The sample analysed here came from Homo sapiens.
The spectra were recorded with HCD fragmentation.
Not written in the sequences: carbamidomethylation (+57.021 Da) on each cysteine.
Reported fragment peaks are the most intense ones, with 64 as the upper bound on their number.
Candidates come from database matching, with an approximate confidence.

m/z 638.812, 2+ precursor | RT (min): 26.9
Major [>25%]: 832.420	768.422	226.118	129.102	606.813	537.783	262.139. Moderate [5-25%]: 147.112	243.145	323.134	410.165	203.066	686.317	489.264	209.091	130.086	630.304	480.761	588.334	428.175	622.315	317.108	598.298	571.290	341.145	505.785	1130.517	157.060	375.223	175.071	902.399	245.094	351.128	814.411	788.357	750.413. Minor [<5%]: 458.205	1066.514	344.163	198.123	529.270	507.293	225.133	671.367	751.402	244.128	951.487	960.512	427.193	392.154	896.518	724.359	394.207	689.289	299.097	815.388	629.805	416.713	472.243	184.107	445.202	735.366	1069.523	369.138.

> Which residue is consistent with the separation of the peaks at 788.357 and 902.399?
The gap comes to 114.042. The residue that fits is asparagine (N), residue mass 114.043.

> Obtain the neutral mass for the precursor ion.
The m/z less the proton mass (1.00728), all multiplied by 2, is 1275.609 Da.

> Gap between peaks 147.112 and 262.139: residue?
A gap of 115.027 fits aspartate (D), residue mass 115.027.

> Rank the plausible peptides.
  SDNKPM[+15.9949]VNLDK: secure

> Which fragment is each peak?
147.112 -> y1 +K | 262.139 -> y2 +D | 375.223 -> y3 +L | 489.264 -> y4 +N | 588.334 -> y5 +V | 735.366 -> y6 +M[+15.9949] | 832.420 -> y7 +P | 416.713 -> y7(2+) | 960.512 -> y8 +K | 480.761 -> y8(2+) | 537.783 -> y9(2+) +N | 203.066 -> b2 +SD | 317.108 -> b3 +N | 445.202 -> b4 +K | 689.289 -> b6 +PM[+15.9949] | 788.357 -> b7 +V | 902.399 -> b8 +N | 1130.517 -> b10 +LD | 129.102 -> y1-H2O | 130.086 -> y1-NH3 | 244.128 -> y2-H2O | 472.243 -> y4-NH3 | 671.367 -> y6-CH4SO | 768.422 -> y7-CH4SO | 814.411 -> y7-H2O | 815.388 -> y7-NH3 | 896.518 -> y8-CH4SO | 505.785 -> y9-CH4SO(2+) | 529.270 -> y9-NH3(2+) | 299.097 -> b3-H2O | 427.193 -> b4-H2O | 428.175 -> b4-NH3 | 724.359 -> b7-CH4SO | 951.487 -> b9-CH4SO | 1066.514 -> b10-CH4SO | 175.071 -> a2 | 606.813 -> prec-CH4SO(2+) | 629.805 -> prec-H2O(2+) | 630.304 -> prec-NH3(2+) | 243.145 -> int. NK | 245.094 -> int. PM[+15.9949] | 344.163 -> int. PM[+15.9949]V | 458.205 -> int. PM[+15.9949]VN | 571.290 -> int. PM[+15.9949]VNL | 686.317 -> int. PM[+15.9949]VNLD